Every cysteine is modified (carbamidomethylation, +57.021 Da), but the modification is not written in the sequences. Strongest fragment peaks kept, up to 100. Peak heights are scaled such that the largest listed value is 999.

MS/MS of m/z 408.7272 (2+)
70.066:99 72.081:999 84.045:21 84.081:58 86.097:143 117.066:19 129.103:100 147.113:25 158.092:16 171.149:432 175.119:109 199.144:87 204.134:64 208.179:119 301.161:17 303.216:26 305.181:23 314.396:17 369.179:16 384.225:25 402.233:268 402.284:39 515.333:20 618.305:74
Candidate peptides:
* VVTDPTGK (99%)
Mods: none | Elemental formula: C35H61N9O13 | Monoisotopic mass: 815.4389 Da | Precursor error: +1.2 ppm | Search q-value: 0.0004 | From protein: chitinase (A0A646QIB8) | Protein positions: 302-309 | Measured neutral mass: 815.440 Da | Residues the ladder does not order: T3-D4
Marked peaks: 70.066 -> imm. P | 72.081 -> imm. V | 84.081 -> imm. K-NH3 | 129.103 -> y1-H2O | 147.113 -> y1 | 171.149 -> a2 | 199.144 -> b2 | 204.134 -> y2 | 305.181 -> y3 | 384.225 -> y4-H2O | 402.233 -> y4 | 618.305 -> y6

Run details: Sample conditions: organism: Hemiscolopendra marginata; material: whole venom; extract: tryptic digest with spiked E. coli protein standards. Protease used: trypsin. These spectra were measured on Q Exactive HF.